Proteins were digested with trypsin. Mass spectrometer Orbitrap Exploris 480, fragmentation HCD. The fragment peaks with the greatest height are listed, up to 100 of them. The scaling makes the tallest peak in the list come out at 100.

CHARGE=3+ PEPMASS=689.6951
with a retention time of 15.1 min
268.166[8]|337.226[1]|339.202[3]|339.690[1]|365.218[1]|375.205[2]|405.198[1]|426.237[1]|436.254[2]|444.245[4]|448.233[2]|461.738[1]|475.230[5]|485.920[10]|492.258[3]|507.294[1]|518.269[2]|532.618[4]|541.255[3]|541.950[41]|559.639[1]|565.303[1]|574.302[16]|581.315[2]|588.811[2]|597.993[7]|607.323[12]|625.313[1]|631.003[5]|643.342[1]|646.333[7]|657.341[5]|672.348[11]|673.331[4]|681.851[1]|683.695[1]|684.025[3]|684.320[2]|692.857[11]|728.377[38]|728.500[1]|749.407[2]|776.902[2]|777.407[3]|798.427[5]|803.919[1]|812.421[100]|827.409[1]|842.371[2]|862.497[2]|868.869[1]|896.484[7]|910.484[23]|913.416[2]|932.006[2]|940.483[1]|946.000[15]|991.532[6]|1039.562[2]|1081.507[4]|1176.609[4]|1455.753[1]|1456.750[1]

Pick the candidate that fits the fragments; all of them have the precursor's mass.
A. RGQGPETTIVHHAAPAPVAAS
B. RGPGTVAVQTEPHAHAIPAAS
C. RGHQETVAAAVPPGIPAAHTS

Answer: A
Matching the b and y ions to the spectrum gives 15 for A, 2 for B and 0 for C.

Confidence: 99%
Peak identities:
| m/z | ion |
|---|---|
| 268.17 | APV internal |
| 339.20 | APVA internal |
| 365.22 | PAPV internal |
| 405.20 | b_8-H2O++ |
| 426.24 | y_5-H2O |
| 436.25 | PAPVA internal |
| 444.25 | y_5 |
| 461.74 | b_9-H2O++ |
| 507.29 | PAPVAA internal |
| 588.81 | b_11++ |
| 625.31 | b_6 |
| 657.34 | b_12++ |
| 683.70 | prec-H2O+++ |
| 684.03 | prec-NH3+++ |
| 692.86 | b_13++ |
| 728.38 | b_14++ |
| 776.90 | b_15++ |
| 777.41 | y_16-H2O++ |
| 812.42 | b_16++ |
| 827.41 | b_8 |
| 910.48 | b_18++ |
| 940.48 | b_9 |
| 946.00 | b_19++ |
| 1039.56 | b_10 |
| 1176.61 | b_11 |
| 1455.75 | b_14 |
| 1456.75 | b_14 isotope |